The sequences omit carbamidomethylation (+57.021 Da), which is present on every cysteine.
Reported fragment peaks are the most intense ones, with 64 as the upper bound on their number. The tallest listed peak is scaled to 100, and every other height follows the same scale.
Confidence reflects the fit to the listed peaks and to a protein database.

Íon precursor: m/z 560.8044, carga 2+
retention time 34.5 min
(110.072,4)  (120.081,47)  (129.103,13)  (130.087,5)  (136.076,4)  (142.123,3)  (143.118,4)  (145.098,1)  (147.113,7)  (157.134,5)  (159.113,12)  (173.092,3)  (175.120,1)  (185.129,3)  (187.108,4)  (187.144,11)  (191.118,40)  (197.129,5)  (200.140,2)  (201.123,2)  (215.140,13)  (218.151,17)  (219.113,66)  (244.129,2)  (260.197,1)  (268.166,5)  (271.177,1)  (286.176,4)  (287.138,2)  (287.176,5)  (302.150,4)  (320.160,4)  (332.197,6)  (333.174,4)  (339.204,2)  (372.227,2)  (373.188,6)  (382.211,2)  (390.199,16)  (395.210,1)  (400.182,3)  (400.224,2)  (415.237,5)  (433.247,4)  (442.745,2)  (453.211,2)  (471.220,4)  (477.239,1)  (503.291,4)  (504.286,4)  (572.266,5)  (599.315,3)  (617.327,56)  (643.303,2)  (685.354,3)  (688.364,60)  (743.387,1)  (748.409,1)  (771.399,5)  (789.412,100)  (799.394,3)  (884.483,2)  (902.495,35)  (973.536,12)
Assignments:
y1: 147.113
y2: 218.151
y3: 333.174
y4: 390.199
y7: 617.327
y8: 688.364
y9: 789.412
y9²⁺: 395.210
y10: 902.495
y11: 973.536
b2: 219.113
b3: 332.197
b4: 433.247
b5: 504.286
y1-H2O: 129.103
y1-NH3: 130.087
y2-H2O: 200.140
y2-NH3: 201.123
y7-H2O: 599.315
y9-H2O: 771.399
y10-H2O: 884.483
y10-H2O²⁺: 442.745
b4-H2O: 415.237
a2: 191.118
internal TA-CO: 145.098
internal AI-CO: 157.134
internal TA: 173.092
internal AI: 185.129
internal IT-CO: 187.144
internal IT-H2O: 197.129
internal IT: 215.140
internal AIT-H2O: 268.166
internal AIT: 286.176
internal TAGG: 287.138
Imm-F: 120.081
Peptide call: FAITAGGIGDAK [0.99]
Modifications: none
Error: +1.6 ppm
Source protein: Meiotic recombination protein DMC1/LIM15 homolog (DMC1, Q14565)
Taxon: Homo sapiens
Precursor neutral mass: 1119.594 Da
Stretches of unproven order: G6-I8

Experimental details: Species of origin: Homo sapiens. Which fragmentation method? HCD.